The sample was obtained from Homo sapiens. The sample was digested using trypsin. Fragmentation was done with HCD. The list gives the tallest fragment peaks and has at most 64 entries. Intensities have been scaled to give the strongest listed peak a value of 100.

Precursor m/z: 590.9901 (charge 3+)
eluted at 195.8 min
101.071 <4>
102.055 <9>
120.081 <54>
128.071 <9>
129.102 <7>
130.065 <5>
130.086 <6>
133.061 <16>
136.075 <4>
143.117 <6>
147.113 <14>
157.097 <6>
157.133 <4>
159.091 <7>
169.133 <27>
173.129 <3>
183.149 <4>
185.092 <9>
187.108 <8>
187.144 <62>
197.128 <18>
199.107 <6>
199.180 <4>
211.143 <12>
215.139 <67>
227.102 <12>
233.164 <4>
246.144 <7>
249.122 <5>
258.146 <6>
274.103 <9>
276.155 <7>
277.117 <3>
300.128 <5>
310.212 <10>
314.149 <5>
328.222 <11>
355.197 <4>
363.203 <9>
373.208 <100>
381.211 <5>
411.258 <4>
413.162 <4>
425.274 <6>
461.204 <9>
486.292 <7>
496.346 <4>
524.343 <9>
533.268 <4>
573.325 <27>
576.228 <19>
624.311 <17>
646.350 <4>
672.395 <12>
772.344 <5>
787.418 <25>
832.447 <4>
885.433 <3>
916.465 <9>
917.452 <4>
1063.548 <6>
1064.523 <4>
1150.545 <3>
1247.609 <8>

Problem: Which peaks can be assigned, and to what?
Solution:
102.055 → imm. E
120.081 → imm. F
129.102 → y1-H2O
130.086 → y1-NH3
147.113 → y1
157.097 → internal PS-CO
183.149 → internal LP-CO
185.092 → internal PS
187.108 → y3 2+
187.144 → a2
197.128 → b2-H2O
199.107 → internal PE-CO
211.143 → internal LP
215.139 → b2
227.102 → internal PE
249.122 → internal FE-CO
258.146 → y2-H2O
276.155 → y2
277.117 → internal FE
310.212 → b3-H2O
328.222 → b3
355.197 → y3-H2O
373.208 → y3
381.211 → internal PVPS
425.274 → b4
461.204 → internal PSFE
486.292 → y4
496.346 → a5
524.343 → b5
573.325 → y5
576.228 → internal PSFED
624.311 → y11 2+
672.395 → y6
787.418 → y7
916.465 → y8
1247.609 → y11

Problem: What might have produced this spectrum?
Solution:
1. TLLPVPSFEDVSIPEK (high, 99%)

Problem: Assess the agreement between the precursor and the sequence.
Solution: Compared with the calculated m/z (590.9890), the error amounts to +1.9 ppm.

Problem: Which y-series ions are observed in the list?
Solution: y1, y2, y3, y4, y5, y6, y7, y8 and y11.